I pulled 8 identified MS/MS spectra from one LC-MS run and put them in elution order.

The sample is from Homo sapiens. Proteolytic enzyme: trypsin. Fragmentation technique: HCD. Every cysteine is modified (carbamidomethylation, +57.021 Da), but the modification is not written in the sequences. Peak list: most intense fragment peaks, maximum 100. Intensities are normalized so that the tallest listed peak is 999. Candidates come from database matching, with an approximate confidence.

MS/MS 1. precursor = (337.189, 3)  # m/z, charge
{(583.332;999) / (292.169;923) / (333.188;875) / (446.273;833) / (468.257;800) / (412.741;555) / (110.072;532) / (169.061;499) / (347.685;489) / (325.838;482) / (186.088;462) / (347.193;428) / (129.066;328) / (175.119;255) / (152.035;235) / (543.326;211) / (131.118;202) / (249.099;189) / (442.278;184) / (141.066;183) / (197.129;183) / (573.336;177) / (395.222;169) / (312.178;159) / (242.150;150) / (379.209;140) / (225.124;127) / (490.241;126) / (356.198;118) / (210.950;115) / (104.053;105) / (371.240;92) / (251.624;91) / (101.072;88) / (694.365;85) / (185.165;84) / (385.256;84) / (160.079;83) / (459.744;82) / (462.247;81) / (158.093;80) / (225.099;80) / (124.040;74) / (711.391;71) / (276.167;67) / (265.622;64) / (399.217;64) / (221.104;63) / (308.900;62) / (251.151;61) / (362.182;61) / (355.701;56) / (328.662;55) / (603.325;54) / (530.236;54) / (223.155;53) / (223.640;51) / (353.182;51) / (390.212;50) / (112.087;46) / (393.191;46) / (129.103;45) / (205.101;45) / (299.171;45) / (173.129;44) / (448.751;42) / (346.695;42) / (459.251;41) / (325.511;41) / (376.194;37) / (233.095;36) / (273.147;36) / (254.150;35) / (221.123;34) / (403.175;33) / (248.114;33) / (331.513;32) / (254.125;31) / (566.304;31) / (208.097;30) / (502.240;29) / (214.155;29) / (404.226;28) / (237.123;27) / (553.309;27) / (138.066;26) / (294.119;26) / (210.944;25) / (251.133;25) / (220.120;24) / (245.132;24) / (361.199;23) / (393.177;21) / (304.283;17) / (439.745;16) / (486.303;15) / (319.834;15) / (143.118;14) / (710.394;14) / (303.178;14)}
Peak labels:
y1 175.119
y2 276.167
y3 333.188
y4 446.273
y4++ 223.640
y5 583.332
y5++ 292.169
y6 711.391
y6++ 356.198
y7++ 412.741
b2 186.088
b3 299.171
y5-NH3 566.304
y6-NH3 694.365
y6-H2O++ 347.193
y6-NH3++ 347.685
y7-NH3++ 404.226
y8-NH3++ 468.257
b2-NH3 169.061
a2 158.093
prec-NH3+++ 331.513
int(QL-CO) 214.155
int(HL-CO) 223.155
int(QL) 242.150
int(HL) 251.151
int(LQH) 379.209
Imm-Q 101.072
Imm-H 110.072
Imm-R-NH3 112.087
First choice: GQLQHLGTR
Chance of being right: 99%
Modifications: none | Calculated monoisotopic mass: 1008.5465 Da | Explained intensity: 61% | From protein: RING finger protein 37 (UBOX5, O94941) | Neutral mass: 1008.545 Da

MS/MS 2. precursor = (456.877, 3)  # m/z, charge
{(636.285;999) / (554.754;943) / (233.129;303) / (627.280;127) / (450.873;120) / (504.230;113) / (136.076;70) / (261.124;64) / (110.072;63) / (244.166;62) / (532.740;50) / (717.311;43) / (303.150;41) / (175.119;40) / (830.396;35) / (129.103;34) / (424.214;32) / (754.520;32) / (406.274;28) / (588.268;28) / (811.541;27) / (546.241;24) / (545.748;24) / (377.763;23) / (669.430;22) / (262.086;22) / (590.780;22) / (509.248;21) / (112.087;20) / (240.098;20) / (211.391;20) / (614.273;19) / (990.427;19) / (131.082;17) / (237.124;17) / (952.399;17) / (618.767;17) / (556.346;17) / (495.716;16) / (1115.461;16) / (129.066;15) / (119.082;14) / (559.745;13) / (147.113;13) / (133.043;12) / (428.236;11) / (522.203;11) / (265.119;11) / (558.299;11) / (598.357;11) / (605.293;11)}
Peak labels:
y1 175.119
y4 605.293
y4++ 303.150
y6++ 424.214
y7++ 504.230
y8++ 554.754
y9++ 636.285
b2 261.124
b4 522.203
y3-NH3 428.236
y4-NH3 588.268
y5-NH3 717.311
y6-NH3 830.396
y7-NH3 990.427
y7-NH3++ 495.716
y8-H2O++ 545.748
y8-NH3++ 546.241
y9-H2O++ 627.280
a2 233.129
prec-H2O+++ 450.873
int(YT-CO) 237.124
int(TC) 262.086
int(YT) 265.119
Imm-R-NH3 112.087
Imm-C(cam) 133.043
Imm-Y 136.076
First choice: PYTCLECNRR
Chance of being right: 99%
Modifications: only the fixed ones | Calculated monoisotopic mass: 1367.6074 Da | Explained intensity: 84% | From protein: Zinc finger protein 689 (ZNF689, Q96CS4) | Neutral mass: 1367.609 Da

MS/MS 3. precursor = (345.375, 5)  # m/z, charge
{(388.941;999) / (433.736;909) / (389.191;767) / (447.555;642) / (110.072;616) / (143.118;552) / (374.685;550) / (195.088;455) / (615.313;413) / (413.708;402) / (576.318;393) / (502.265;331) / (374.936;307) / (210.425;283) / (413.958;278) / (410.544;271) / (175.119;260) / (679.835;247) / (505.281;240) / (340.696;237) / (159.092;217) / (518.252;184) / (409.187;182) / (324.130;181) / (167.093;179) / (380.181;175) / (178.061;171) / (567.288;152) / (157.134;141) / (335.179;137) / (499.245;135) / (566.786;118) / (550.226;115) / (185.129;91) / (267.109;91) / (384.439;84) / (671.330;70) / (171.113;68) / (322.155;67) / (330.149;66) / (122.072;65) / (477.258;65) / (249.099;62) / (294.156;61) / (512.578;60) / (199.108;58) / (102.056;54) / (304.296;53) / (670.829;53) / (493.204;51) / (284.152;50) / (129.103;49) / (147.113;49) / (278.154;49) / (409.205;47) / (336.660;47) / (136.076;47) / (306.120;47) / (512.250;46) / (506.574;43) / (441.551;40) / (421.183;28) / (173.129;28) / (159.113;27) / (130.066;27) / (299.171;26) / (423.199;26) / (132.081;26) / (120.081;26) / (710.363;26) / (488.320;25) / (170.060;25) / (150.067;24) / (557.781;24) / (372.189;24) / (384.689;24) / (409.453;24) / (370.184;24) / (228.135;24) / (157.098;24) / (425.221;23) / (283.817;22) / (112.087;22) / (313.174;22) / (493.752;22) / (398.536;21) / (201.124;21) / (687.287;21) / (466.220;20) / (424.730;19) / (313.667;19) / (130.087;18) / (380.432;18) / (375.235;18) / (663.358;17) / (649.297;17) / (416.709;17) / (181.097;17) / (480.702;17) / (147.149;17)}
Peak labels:
y1 175.119
y5++ 340.696
y6++ 433.736
y7++ 502.265
y7+++ 335.179
y8++ 566.786
y9++ 615.313
y9+++ 410.544
y10++ 679.835
y11+++ 499.245
y12+++ 518.252
b2 171.113
b3 228.135
y3-NH3 477.258
y5-NH3 663.358
y6-H2O++ 424.730
y6-NH3++ 425.221
y7-NH3++ 493.752
y8-H2O++ 557.781
y10-H2O++ 670.829
a2 143.118
int(VGH) 294.156
int(GHE-H2O) 306.120
int(GHE) 324.130
int(GHEP) 421.183
int(VGHE) 423.199
int(HEPE) 493.204
Imm-E 102.056
Imm-H 110.072
Imm-R-NH3 112.087
Imm-Y 136.076
Imm-W 159.092
y8++ iso1 567.288
y10-H2O++ iso1 671.330
First choice: AVGHEPEHWSVYRR
Chance of being right: 99%
Modifications: none | Calculated monoisotopic mass: 1721.8386 Da | Explained intensity: 41% | From protein: Sorting nexin-14 (SNX14, Q9Y5W7) | Neutral mass: 1721.839 Da

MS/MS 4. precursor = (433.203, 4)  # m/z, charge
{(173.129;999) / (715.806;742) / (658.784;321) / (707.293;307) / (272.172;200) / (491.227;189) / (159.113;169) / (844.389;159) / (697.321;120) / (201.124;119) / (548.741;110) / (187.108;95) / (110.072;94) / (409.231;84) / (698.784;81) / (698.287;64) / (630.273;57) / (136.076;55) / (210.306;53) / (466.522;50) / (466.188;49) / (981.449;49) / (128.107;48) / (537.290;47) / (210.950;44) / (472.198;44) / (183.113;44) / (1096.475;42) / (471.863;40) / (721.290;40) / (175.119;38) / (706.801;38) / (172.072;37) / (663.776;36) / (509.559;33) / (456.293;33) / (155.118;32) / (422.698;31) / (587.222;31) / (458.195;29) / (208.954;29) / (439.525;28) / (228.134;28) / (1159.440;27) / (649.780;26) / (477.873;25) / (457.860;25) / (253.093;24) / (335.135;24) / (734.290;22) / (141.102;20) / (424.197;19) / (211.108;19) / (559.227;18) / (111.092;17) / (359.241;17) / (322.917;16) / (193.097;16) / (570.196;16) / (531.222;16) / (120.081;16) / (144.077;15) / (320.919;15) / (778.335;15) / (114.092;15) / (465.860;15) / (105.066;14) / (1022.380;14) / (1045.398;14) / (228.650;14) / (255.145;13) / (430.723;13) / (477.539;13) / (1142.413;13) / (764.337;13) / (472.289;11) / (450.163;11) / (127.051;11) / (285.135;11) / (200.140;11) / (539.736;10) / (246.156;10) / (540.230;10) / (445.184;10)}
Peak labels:
y1 175.119
y2 272.172
y3 409.231
y4 537.290
y5 697.321
y6 844.389
y6++ 422.698
y7 981.449
y7++ 491.227
y8 1096.475
y8++ 548.741
y9++ 630.273
y10++ 658.784
y10+++ 439.525
y11++ 715.806
y11+++ 477.539
b2 187.108
b13++ 778.335
y2-NH3 255.145
y8-H2O++ 539.736
y8-NH3++ 540.230
y10-H2O++ 649.780
y11-H2O++ 706.801
y11-NH3++ 707.293
a2 159.113
int(NG-CO) 144.077
int(NG) 172.072
int(SI-CO) 173.129
int(SI-H2O) 183.113
int(IN-CO) 200.140
int(SI) 201.124
int(IN) 228.134
int(DH) 253.093
int(HF) 285.135
int(NGY) 335.135
int(NGYD) 450.163
Imm-H 110.072
Imm-F 120.081
Imm-Y 136.076
First choice: VSINGYDHFCQHPR
Chance of being right: 99%
Modifications: only the fixed ones | Calculated monoisotopic mass: 1728.7791 Da | Explained intensity: 79% | From protein: E3 ubiquitin-protein ligase RNF216 (RNF216, Q9NWF9) | Neutral mass: 1728.783 Da

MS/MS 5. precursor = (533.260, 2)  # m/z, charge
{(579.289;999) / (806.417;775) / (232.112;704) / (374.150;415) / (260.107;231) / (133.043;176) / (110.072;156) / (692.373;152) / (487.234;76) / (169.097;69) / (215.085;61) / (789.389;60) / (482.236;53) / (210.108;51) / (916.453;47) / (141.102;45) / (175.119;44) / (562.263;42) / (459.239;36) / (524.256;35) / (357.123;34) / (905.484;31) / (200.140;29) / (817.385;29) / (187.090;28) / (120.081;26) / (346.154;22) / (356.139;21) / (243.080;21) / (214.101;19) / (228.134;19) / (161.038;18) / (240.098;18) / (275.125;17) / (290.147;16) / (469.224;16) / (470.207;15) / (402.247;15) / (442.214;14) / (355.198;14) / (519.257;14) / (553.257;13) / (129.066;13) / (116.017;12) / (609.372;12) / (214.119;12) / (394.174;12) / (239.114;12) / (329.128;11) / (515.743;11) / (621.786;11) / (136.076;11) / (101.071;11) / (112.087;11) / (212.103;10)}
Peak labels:
y1 175.119
y4 482.236
y5 579.289
y5++ 290.147
y6 692.373
y7 806.417
y8 905.484
b2 260.107
b3 374.150
b4 487.234
y5-NH3 562.263
y7-NH3 789.389
b3-H2O 356.139
b3-NH3 357.123
b4-H2O 469.224
b4-NH3 470.207
a1 133.043
a2 232.112
a3 346.154
a4 459.239
prec-H2O++ 524.256
int(NL-CO) 200.140
int(VN) 214.119
int(NL) 228.134
int(LPGS) 355.198
Imm-R-NH3 112.087
Imm-Y 136.076
First choice: CVNLPGSYR
Chance of being right: 99%
Modifications: only the fixed ones | Calculated monoisotopic mass: 1064.5073 Da | Explained intensity: 84% | From protein: Latent-transforming growth factor beta-binding protein 3 (LTBP3, Q9NS15) | Neutral mass: 1064.505 Da

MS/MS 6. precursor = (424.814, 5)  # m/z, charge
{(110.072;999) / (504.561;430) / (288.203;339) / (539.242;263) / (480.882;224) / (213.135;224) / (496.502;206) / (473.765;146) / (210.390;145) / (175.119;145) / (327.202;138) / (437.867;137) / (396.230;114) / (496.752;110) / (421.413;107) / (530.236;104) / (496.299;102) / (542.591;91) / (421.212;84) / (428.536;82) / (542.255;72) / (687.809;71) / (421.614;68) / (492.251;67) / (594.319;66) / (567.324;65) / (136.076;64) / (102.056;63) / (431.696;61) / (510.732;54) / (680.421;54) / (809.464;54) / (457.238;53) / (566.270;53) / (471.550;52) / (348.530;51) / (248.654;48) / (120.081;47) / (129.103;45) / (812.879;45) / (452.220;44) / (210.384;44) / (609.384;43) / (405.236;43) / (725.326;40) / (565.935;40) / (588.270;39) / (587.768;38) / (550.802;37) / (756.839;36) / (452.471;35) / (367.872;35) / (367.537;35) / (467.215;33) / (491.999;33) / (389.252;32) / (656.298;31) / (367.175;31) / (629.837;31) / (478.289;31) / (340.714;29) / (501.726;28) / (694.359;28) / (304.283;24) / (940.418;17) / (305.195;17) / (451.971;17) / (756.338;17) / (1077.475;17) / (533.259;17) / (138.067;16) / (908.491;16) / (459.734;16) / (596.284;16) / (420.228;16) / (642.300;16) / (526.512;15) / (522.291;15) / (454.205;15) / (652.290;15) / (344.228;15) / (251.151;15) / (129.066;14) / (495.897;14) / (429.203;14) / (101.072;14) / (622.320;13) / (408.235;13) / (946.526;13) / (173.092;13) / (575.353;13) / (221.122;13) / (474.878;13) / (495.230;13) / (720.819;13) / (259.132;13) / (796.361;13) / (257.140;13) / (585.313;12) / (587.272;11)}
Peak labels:
y1 175.119
y2 288.203
y3++ 213.135
y4 496.299
y4++ 248.654
y5 609.384
y5++ 305.195
y6 680.421
y6++ 340.714
y7 809.464
y7++ 405.236
y8 946.526
y8++ 473.765
y9++ 522.291
y9+++ 348.530
y10++ 550.802
y10+++ 367.537
y11++ 594.319
y12++ 629.837
y12+++ 420.228
y13++ 694.359
b3++ 221.122
b5++ 367.175
b6++ 431.696
b7++ 467.215
b8++ 510.732
b9 1077.475
b9++ 539.242
b10++ 587.768
b11++ 656.298
b11+++ 437.867
b12++ 720.819
b12+++ 480.882
b13++ 756.338
b13+++ 504.561
b14++ 812.879
b14+++ 542.255
b15+++ 565.935
y3-NH3 408.235
y4-H2O 478.289
y7-H2O++ 396.230
y11-H2O++ 585.313
b4-NH3 587.272
b8-H2O++ 501.726
b9-H2O++ 530.236
a2 257.140
prec-H2O^5 421.212
prec-NH3^5 421.413
int(HL) 251.151
int(FRYE) 596.284
Imm-E 102.056
Imm-H 110.072
Imm-F 120.081
Imm-Y 136.076
y10+++ iso1 367.872
prec-NH3^5 iso1 421.614
b14+++ iso1 542.591
b15+++ iso1 566.270
b10++ iso1 588.270
First choice: HFRYEEASGPHEALAHLR
Chance of being right: 99%
Modifications: none | Calculated monoisotopic mass: 2119.0348 Da | Explained intensity: 75% | From protein: Zinc finger and SCAN domain-containing protein 22 (ZSCAN22, P10073) | Neutral mass: 2119.034 Da

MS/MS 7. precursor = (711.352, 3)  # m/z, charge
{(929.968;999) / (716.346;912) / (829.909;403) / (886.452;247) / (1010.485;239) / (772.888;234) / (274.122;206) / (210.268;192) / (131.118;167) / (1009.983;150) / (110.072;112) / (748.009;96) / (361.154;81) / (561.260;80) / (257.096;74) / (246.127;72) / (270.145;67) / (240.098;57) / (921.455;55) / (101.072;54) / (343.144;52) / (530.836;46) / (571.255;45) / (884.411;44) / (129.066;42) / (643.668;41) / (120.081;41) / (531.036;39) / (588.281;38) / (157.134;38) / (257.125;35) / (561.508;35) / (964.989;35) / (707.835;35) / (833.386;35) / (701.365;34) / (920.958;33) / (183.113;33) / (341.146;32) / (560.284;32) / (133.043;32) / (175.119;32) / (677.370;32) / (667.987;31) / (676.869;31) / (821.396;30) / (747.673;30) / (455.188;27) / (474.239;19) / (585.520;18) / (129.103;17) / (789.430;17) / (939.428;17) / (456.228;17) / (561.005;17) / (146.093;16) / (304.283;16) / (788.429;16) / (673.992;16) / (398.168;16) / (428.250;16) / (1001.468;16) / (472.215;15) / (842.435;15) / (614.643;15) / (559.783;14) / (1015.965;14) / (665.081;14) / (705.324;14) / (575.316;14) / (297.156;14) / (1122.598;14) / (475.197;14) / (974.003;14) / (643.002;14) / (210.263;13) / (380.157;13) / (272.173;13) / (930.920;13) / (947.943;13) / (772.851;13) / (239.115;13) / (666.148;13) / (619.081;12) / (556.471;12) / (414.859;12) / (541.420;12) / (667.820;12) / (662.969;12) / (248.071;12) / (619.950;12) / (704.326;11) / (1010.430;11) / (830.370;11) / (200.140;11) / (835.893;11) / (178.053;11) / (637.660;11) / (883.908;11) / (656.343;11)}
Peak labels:
y1 175.119
y9++ 559.783
y11++ 667.820
y12++ 716.346
y13++ 772.888
y14++ 829.909
y15++ 886.452
y16++ 929.968
y17++ 1009.983
b2 274.122
b3 361.154
b4 474.239
b5 588.281
b6 701.365
y12-NH3++ 707.835
y14-NH3++ 821.396
y16-H2O++ 920.958
y16-NH3++ 921.455
y17-NH3++ 1001.468
b3-H2O 343.144
b4-H2O 456.228
b5-NH3 571.255
a2 246.127
a5 560.284
int(CS) 248.071
int(SLNL) 428.250
int(CSLN) 475.197
Imm-C(cam) 133.043
y17++ iso1 1010.485
First choice: ICSLNLPSEESTREINNR
Chance of being right: 99%
Modifications: only the fixed ones | Calculated monoisotopic mass: 2131.0328 Da | Explained intensity: 66% | From protein: DNA repair and recombination protein RAD54B (RAD54B, Q9Y620) | Neutral mass: 2131.034 Da

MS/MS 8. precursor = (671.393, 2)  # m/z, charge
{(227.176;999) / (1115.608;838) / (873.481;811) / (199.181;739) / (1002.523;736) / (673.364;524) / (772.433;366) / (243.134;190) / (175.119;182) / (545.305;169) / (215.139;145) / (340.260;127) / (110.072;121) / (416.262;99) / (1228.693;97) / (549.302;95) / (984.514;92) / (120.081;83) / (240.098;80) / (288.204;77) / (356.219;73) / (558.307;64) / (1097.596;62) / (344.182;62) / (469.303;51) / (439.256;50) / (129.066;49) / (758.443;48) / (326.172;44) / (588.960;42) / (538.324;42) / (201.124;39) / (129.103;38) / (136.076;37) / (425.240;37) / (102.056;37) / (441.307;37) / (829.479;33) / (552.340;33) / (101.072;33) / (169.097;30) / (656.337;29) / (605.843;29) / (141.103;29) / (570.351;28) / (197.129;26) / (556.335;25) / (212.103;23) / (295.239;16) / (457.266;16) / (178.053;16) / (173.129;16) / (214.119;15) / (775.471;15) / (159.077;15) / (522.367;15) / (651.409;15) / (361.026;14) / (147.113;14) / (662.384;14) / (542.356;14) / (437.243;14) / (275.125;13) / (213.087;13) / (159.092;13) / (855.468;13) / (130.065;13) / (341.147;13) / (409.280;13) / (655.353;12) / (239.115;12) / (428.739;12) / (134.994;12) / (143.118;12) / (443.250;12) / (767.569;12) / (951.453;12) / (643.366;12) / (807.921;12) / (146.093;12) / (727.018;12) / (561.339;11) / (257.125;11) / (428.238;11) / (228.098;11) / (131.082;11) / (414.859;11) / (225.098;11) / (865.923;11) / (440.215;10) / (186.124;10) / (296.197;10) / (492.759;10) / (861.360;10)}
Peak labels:
y1 175.119
y2 288.204
y3 416.262
y4 545.305
y5 673.364
y6 772.433
y7 873.481
y7++ 437.243
y8 1002.523
y9 1115.608
y9++ 558.307
y10 1228.693
b2 227.176
b3 340.260
b4 469.303
b5 570.351
y5-H2O 655.353
y5-NH3 656.337
y7-H2O 855.468
y7-H2O++ 428.238
y8-H2O 984.514
y8-H2O++ 492.759
y9-H2O 1097.596
y9-H2O++ 549.302
y10-H2O++ 605.843
b5-H2O 552.340
b6-H2O 651.409
a2 199.181
a4 441.307
a5 542.356
prec-H2O++ 662.384
int(TV-CO) 173.129
int(TV) 201.124
int(LE-CO) 215.139
int(LE) 243.134
int(LET-H2O) 326.172
int(LET) 344.182
int(LLE) 356.219
int(LETV) 443.250
int(LLET) 457.266
Imm-Q 101.072
Imm-E 102.056
y7-H2O++ iso1 428.739
First choice: ILLETVQEQIR
Chance of being right: 99%
Modifications: none | Calculated monoisotopic mass: 1340.7664 Da | Explained intensity: 85% | From protein: Pro-neuregulin-3, membrane-bound isoform (NRG3, P56975) | Neutral mass: 1340.771 Da